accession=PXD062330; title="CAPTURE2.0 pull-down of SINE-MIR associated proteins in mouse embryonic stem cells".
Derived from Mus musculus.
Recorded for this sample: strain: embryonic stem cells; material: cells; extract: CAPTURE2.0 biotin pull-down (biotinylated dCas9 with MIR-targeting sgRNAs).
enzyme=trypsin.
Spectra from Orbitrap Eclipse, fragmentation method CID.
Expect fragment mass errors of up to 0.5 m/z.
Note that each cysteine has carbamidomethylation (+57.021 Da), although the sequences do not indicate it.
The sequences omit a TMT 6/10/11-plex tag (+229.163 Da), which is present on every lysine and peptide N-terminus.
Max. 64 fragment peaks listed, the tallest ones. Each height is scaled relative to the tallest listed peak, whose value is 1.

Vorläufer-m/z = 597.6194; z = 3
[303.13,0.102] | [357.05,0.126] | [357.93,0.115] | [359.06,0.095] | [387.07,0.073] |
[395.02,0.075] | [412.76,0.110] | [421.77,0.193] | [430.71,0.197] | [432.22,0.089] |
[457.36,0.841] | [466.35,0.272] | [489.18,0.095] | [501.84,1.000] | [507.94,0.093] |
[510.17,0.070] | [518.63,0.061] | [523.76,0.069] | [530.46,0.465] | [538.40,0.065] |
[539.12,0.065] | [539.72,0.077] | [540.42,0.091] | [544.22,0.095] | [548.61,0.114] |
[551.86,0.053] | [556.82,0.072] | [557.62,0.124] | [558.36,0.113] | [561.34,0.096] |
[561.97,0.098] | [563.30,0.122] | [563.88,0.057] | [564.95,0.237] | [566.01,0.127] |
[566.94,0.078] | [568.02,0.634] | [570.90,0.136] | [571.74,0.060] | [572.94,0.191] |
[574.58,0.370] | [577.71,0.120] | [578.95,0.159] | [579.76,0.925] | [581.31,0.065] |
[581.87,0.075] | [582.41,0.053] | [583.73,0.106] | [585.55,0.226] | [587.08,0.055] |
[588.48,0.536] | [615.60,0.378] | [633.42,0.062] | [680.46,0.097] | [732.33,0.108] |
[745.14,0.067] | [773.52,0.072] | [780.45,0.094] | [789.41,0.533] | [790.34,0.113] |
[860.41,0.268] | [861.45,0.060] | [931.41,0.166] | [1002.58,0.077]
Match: QAEQSSAAGQDGEAGR [0.99]
PTMs: only the fixed ones
Monoisotopic mass: 1789.8394 Da
Precursor mass error: -1.7 ppm
Matched intensity: 34%
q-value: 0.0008
Protein match: RNA-binding protein PNO1 (Pno1, Q9CPS7)
Protein's organism: Mus musculus
Observed mass: 1789.836 Da
Order not shown by the fragments: Q1-E3, Q4-S5, Q10-D11, G15-R16
Ions assigned: 303.13 [y(3)], 432.22 [y(4)], 489.18 [y(5)], 732.33 [y(7)], 789.41 [y(8)], 430.71 [y(9)++], 466.35 [y(10)++], 510.17 [y(11)++], 558.36 [b(3)], 773.52 [b(5)], 1002.58 [b(8)], 501.84 [b(8)++], 530.46 [b(9)++], 680.46 [b(12)++], 780.45 [b(14)++], 860.41 [y(9) or b(6)], 931.41 [y(10) or b(7)], 790.34 [y(8) isotope]